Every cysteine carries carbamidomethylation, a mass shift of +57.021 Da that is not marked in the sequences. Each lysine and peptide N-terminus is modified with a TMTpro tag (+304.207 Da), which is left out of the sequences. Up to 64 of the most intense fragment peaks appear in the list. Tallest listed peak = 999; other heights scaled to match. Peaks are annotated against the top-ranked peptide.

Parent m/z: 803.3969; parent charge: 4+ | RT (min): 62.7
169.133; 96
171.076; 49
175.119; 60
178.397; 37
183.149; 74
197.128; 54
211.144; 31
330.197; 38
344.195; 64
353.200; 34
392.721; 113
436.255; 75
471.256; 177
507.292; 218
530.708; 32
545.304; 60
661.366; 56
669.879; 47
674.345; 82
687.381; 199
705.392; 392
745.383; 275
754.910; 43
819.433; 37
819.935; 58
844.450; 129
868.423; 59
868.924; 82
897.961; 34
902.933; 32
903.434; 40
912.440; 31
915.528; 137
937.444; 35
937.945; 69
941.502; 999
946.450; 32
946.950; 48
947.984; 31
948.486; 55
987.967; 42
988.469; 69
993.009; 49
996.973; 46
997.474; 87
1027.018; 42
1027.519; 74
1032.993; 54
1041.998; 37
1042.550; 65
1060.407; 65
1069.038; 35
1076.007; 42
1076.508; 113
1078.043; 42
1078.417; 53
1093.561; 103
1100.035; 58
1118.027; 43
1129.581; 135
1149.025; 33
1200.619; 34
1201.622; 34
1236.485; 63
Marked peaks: 175.119 y1 +R, 545.304 y4 +QIE, 674.345 y5 +E, 745.383 y6 +A, 844.450 y7 +V, 941.502 y8 +P, 471.256 y8^2+, 1042.550 y9 +T, 1129.581 y10 +S, 1200.619 y11 +A, 436.255 b1 +M, 507.292 b2 +A, 705.392 b4 +PT, 915.528 b6 +PI, 868.423 b13^2+, 687.381 b4-H2O, 669.879 b10-H3PO4^2+, 819.433 b13-H3PO4^2+, 902.933 b14-H2O^2+, 946.450 b15-H2O^2+, 996.973 b16-H2O^2+, 997.474 b16-NH3^2+, 1032.993 b17-NH3^2+, 1076.007 b18-H2O^2+, 1076.508 b18-NH3^2+, 169.133 internal PV-CO, 183.149 internal PI-CO, 197.128 internal PV, 211.144 internal PI, 819.935 b13-H3PO4^2+ isotope, 868.924 b13^2+ isotope, 903.434 b14-H2O^2+ isotope, 946.950 b15-H2O^2+ isotope, 1201.622 y11 isotope
Peptide call: MAPTPIPTRS[Phospho]PSDSSTASTPVAEQIER, probability 85%; alternatively MAPTPIPT[Phospho]RSPSDSSTASTPVAEQIER, probability 10%
The peaks do not settle the modification site.
Calculated monoisotopic mass: 3209.5600 Da | Error: -0.5 ppm | Protein's organism: Homo sapiens | Order taken from the database: P3-T4, P5-I6, P7-D13, S14-T16, Q24-E26

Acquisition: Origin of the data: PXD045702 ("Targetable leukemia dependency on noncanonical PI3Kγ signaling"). The biological source of the sample is Homo sapiens. The sample: extract: phosphopeptide enrichment (Fe-NTA). The digestion used trypsin. Tandem mass spectra were obtained on Orbitrap Fusion Lumos by means of HCD fragmentation.